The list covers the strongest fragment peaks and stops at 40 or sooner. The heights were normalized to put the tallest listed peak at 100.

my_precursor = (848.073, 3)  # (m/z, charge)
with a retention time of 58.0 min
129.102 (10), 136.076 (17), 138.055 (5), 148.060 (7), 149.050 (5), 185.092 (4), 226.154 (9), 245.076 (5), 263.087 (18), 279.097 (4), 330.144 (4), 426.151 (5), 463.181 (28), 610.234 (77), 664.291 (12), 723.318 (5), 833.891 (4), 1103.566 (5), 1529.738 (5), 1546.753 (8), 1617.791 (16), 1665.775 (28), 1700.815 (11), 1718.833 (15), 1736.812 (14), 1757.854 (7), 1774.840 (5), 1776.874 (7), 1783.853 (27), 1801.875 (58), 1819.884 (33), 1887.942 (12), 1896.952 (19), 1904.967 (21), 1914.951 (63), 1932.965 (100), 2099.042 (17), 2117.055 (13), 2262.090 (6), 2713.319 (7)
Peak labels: {"148.060": "y1 +E", "263.087": "y2 +D", "426.151": "y3 +Y", "610.234": "y5 +PS", "723.318": "y6 +L", "664.291": "b6", "1546.753": "b14", "1617.791": "b15 +A", "1718.833": "b16 +T", "1819.884": "b17 +T", "1932.965": "b18 +L", "2117.055": "b20 +PS", "245.076": "y2-H2O", "1529.738": "b14-NH3", "1700.815": "b16-H2O", "1801.875": "b17-H2O", "1914.951": "b18-H2O", "2099.042": "b20-H2O", "2262.090": "b21-H2O", "1904.967": "a18", "185.092": "int(PS)", "226.154": "int(PK)", "279.097": "int(YD)", "463.181": "int(PSYD)", "136.076": "Imm-Y"}
Shortlist:
1) KDESGFPKPPSYNVATTLPSYDE - 90%
Mods: none; Elemental formula: C114H168N26O40; Explained intensity: 78%; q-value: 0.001; Protein: NEDD4 family-interacting protein 1 (NDFIP1, Q9BT67); Residues: 56-78; Protein's organism: Homo sapiens; Measured neutral mass: 2541.197 Da; Residues whose order the peaks leave open: K1-F6, P7-V14, P19-S20

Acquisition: This sample is of Homo sapiens origin. Sample details: strain: C8166; material: T cell line cells; treatment: uninfected; extract: HLA class I-bound peptides (W6/32 immunoprecipitation). Note that the peptides were measured with no protease digestion. The instrument in this experiment was Orbitrap Fusion Lumos.